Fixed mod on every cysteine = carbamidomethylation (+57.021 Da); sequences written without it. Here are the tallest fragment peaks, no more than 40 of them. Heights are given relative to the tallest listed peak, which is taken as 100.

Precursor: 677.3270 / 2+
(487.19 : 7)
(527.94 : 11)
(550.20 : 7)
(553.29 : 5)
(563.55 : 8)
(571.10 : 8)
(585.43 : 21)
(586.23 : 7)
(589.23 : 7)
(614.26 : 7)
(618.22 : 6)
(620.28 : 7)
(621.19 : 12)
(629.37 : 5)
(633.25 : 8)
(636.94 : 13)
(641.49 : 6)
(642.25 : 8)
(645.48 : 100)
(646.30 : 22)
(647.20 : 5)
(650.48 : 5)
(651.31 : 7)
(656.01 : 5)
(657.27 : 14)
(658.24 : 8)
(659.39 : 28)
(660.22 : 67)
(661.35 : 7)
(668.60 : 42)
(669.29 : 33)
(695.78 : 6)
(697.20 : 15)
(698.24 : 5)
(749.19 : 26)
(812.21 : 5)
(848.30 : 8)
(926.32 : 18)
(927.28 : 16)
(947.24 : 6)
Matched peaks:
* 527.94 = y_9²⁺
* 550.20 = y_5
* 585.43 = y_10²⁺
* 657.27 = b_6
* 668.60 = p-H2O²⁺
* 669.29 = p-NH3²⁺
* 697.20 = y_6
* 698.24 = y_6 M+1
* 812.21 = y_7
* 926.32 = y_8
Best hit: LADKNDFAAM(ox)NK, 99%
Chemical formula: C57H92N16O20S; Intensity explained: 28%; Bonds covered: 6 of 11; Species: Escherichia coli; Measured neutral mass: 1352.639 Da; Termini: one end was not made by the enzyme

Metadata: Material from Escherichia coli was analysed. Sample details: method: C18 nanoLC, Orbitrap Fusion Lumos, positive mode, DDA CID. Digest: trypsin. Dissociation method: CID. Fragment masses are of low resolution, good to about 0.5 m/z.